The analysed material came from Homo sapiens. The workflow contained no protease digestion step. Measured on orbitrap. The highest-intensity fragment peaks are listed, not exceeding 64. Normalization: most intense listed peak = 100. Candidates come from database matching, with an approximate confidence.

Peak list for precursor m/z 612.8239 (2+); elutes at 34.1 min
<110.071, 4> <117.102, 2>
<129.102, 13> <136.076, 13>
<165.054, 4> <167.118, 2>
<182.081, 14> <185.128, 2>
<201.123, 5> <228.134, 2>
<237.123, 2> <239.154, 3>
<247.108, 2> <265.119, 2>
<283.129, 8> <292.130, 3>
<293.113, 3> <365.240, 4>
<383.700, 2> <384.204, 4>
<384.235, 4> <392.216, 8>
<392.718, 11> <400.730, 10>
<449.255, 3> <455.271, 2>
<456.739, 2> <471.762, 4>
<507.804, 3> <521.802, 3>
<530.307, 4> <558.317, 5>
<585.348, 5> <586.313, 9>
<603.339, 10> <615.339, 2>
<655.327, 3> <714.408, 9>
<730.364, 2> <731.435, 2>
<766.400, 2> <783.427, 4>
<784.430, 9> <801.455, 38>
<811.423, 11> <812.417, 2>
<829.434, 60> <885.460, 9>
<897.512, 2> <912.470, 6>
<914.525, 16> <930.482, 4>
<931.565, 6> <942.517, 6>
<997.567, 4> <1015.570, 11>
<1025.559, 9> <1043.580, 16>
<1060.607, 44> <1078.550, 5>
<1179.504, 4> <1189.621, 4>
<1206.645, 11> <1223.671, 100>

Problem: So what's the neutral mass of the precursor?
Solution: A neutral mass of 1223.633 Da follows from (m/z − 1.00728) × 2.

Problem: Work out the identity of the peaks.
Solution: 182.081 -> y1 +Y, 283.129 -> y2 +T, 228.134 -> b2 +VQ, 384.235 -> b3 +R, 455.271 -> b4 +A, 586.313 -> b5 +M, 714.408 -> b6 +K, 829.434 -> b7 +D, 942.517 -> b8 +L, 471.762 -> b8++, 265.119 -> y2-H2O, 811.423 -> b7-H2O, 1025.559 -> b9-H2O, 558.317 -> a5, 914.525 -> a8, 136.076 -> immonium Y

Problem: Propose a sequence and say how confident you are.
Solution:
#1 VQRAMKDLTY	0.99